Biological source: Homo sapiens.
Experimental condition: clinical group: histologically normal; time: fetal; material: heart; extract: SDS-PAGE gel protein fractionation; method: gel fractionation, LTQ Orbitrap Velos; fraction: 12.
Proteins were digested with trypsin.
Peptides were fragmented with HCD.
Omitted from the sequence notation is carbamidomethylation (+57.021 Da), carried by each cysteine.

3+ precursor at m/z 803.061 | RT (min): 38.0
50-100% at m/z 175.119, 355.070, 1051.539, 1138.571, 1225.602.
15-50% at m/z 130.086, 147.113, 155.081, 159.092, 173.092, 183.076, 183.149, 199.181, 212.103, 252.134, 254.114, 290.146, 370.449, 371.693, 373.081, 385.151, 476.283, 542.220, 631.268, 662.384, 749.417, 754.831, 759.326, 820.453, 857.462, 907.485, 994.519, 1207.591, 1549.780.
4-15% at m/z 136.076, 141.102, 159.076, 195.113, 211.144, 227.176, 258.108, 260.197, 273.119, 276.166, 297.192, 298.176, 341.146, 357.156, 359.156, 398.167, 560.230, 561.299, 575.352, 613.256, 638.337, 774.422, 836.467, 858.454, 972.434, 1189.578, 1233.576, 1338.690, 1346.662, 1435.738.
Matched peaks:
155.081 internal-GP
159.076 internal-SA
173.092 a_2
175.119 y_1
183.076 b_2-H2O
183.149 internal-PI-CO
211.144 internal-PI
212.103 internal-GGP
254.114 b_3-H2O
273.119 internal-GSGA
276.166 y_2
298.176 internal-PIS
341.146 b_4-H2O
359.156 b_4
398.167 b_5-H2O
476.283 y_4
542.220 b_7-H2O
560.230 b_7
575.352 y_5
613.256 b_8-H2O
631.268 b_8
662.384 y_6
749.417 y_7
759.326 b_9
820.453 y_8
907.485 y_9
972.434 b_12
994.519 y_10
1051.539 y_11
1138.571 y_12
1207.591 y_13-H2O
1225.602 y_13
1338.690 y_14
1435.738 y_15
1549.780 y_17
Possible peptides:
#1 (+42.01)-ASASGSGAQVGGPISSGSSASSVTVTR - 0.99
PTMs: acetylation on the N-terminus
Molecular formula: C96H163N31O41
Monoisotopic mass: 2406.1623 Da
Matched intensity: 64%
Bond coverage: 19 of 26
Protein: Prelamin-A/C (LMNA, P02545)
Position in protein: 598-624
Stretches of unproven order: A1-S4, G5-G7, T24-V25